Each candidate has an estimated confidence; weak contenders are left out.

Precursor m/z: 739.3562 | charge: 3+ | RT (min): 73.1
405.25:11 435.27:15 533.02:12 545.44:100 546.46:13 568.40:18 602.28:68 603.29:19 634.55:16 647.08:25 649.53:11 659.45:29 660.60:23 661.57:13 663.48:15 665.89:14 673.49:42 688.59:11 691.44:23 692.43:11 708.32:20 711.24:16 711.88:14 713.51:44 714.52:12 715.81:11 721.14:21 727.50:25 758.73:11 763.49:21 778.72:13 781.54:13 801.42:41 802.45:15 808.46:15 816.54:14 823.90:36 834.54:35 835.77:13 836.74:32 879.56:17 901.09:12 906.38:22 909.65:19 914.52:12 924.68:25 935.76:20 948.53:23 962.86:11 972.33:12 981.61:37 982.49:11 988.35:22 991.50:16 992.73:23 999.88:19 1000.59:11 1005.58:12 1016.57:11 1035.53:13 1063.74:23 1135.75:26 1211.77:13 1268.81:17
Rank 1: (cam)-ALYQTEAFTADFQQPTEAK
How sure: 0.70
Other contenders: something else (confidence 0.30)
Ion assignments:
* 405.25 = b3
* 545.44 = y5
* 546.46 = y5 isotope
* 673.49 = y6
* 727.50 = y13++
* 763.49 = b6
* 801.42 = y7
* 802.45 = y7 isotope
* 816.54 = b7-H2O
* 834.54 = b7
* 836.74 = b14++
* 935.76 = b16++
* 948.53 = y8
* 981.61 = b8
* 982.49 = b8 isotope
* 988.35 = y17++
* 1035.53 = b18++ or y18-H2O++
* 1063.74 = y9

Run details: The specimen is from Mus musculus. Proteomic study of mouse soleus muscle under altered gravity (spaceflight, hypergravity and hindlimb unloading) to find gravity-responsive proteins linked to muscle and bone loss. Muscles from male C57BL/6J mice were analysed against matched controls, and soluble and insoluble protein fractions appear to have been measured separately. Sample conditions: strain: C57BL/6J; material: soleus muscle; treatment: spaceflight. The peptides result from digestion with trypsin. The measurements were made on LTQ Orbitrap Elite. Fragment m/z values are accurate only to about 0.5.